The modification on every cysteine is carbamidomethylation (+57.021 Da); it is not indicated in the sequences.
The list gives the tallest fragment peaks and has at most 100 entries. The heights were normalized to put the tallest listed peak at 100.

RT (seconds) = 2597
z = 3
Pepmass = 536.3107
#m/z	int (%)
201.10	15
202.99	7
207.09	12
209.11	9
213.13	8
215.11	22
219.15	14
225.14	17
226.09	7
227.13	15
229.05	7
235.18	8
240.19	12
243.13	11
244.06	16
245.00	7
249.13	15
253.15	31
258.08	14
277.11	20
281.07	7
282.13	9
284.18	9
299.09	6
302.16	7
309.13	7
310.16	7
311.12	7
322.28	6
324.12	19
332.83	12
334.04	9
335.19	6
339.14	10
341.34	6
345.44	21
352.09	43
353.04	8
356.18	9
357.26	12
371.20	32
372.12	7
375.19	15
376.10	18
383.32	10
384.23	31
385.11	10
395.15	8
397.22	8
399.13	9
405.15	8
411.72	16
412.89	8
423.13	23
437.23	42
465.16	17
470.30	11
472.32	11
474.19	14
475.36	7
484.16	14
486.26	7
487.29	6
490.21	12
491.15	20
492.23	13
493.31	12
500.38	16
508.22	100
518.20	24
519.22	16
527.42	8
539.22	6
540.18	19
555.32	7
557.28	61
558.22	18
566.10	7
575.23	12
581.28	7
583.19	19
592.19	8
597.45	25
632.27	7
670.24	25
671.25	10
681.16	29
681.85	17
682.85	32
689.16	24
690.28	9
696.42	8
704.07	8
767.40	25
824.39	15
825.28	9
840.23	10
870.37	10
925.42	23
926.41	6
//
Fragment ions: 371.20 is y3 +PVR | 500.38 is y4 +E | 557.28 is y5 +G | 767.40 is y7 +PL | 384.23 is y7++ | 824.39 is y8 +G | 925.42 is y9 +T | 227.13 is b2 +II | 356.18 is b3 +E | 484.16 is b4 +Q | 539.22 is y5-H2O | 209.11 is b2-H2O | 555.32 is a5 | 372.12 is y3 iso1 | 558.22 is y5 iso1 | 825.28 is y8 iso1 | 926.41 is y9 iso1
Likeliest peptide: IIEQVVTGPLGEPVR (confidence 99%)
Elemental formula: C72H123N19O22; Theoretical neutral mass: 1605.9090 Da; Explained intensity: 20%; Cleavages seen: 9 of 14; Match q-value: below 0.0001; Species: Bacillus subtilis; Observed mass: 1605.910 Da; Order taken from the database: P9-L10, P13-R15

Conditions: The sample analysed here came from Bacillus subtilis subsp. subtilis NCIB 3610 = ATCC 6051 = DSM 10. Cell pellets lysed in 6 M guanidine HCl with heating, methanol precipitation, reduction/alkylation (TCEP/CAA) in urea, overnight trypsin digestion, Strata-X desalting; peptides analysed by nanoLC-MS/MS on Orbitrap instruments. Conditions of this sample: strain: NCIB 3610; material: pellicle biofilm cells; time: 32 h. Proteins were cut into peptides with trypsin. Method used for fragmentation: HCD. Expect fragment mass errors of up to 0.5 m/z.